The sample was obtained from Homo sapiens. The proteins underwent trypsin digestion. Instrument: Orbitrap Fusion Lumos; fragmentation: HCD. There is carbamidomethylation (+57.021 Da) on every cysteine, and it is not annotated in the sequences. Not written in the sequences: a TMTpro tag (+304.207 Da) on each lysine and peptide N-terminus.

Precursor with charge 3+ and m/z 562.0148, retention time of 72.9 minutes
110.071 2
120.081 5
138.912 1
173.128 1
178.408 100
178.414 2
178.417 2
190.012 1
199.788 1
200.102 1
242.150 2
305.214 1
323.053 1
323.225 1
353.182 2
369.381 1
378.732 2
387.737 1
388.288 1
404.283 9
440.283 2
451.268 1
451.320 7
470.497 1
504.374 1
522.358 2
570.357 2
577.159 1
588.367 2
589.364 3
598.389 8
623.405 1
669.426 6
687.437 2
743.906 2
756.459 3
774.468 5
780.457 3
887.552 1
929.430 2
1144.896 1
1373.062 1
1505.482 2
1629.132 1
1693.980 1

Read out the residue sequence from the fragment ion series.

The uncharged mass of the precursor at m/z 562.0148 (3+) is 1683.023 Da.

y series | from C-terminus | start H2O + H+ (19.018):
y1 451.320: +432.302 = K(+304.21)
y2 598.389: +147.069 = F
y3 669.426: +71.037 = A
Intact peptide (MH+) less the final y ion: 1014.60 = an unresolved gap

Start at 1.007 (a proton) and follow the b series from the N-terminus:
b1 404.283: +403.276 = V with the terminal +304.21
b3 588.367: +184.084 = possibly P + S (order not shown)
b4 687.437: +99.070 = V
b5 774.468: +87.031 = S
b6 887.552: +113.084 = L/I

The complement of y 669.426 lies 128.06 from b 887.552: Q

Sequence with mass gaps: V[184.084 Da]VSLQAFK. L = Leu or Ile.

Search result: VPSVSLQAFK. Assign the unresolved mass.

Gap 184.084 -> PS (184.085)
The whole peptide comes to 1683.022 Da, against 1683.023 measured.

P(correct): 0.99
Labelled peaks: immonium F 120.081 | whole tag 305.214 | b1 404.283 | y1 451.320 | b3-H2O 570.357 | b3 588.367 | y2 598.389 | y3 669.426 | b4 687.437 | b5-H2O 756.459 | b5 774.468 | y4-NH3 780.457 | b6 887.552